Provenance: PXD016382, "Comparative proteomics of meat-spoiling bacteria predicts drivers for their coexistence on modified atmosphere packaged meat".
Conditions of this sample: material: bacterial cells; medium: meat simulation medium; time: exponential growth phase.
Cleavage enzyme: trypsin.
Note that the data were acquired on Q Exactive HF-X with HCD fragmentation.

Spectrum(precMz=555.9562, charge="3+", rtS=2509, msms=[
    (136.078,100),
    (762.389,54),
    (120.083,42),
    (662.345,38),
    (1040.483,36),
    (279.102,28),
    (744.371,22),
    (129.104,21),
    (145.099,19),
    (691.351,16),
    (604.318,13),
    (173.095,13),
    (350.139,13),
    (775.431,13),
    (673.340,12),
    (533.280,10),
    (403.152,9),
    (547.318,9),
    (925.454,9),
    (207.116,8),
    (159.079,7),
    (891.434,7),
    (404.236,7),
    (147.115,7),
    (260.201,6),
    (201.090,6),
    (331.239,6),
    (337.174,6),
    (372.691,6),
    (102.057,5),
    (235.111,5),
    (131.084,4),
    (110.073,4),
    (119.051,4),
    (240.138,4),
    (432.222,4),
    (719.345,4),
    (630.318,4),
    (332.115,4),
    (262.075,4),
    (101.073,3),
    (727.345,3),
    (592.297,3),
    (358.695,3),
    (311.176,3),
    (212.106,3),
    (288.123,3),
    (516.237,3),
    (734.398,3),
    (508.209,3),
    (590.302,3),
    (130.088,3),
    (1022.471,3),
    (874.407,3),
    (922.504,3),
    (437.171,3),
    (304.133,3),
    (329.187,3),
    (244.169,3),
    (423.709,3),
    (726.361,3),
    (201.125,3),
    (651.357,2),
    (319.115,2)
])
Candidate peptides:
1) TAEKAENFIDSEALK - secure
Formula: C72H116N18O27
From protein: Gfo/Idh/MocA family oxidoreductase (BTBSAS_160018, A0A1D2KBP8)
Location: 35-49
Protein's organism: Brochothrix thermosphacta
Order not shown by the fragments: T1-A2, E3-E6, S11-E12
What each peak is: Imm-E 102.057 | Imm-F 120.083 | y1-H2O 129.104 | y1-NH3 130.088 | a2 145.099 | y1 147.115 | b2 173.095 | y2 260.201 | internal SEA 288.123 | internal AEK-H2O 311.176 | internal AEK 329.187 | y3 331.239 | internal DSE 332.115 | internal DSEA 403.152 | y5 547.318 | b6 630.318 | y6 662.345 | y7 775.431 | b8-NH3 874.407 | b8 891.434 | y8 922.504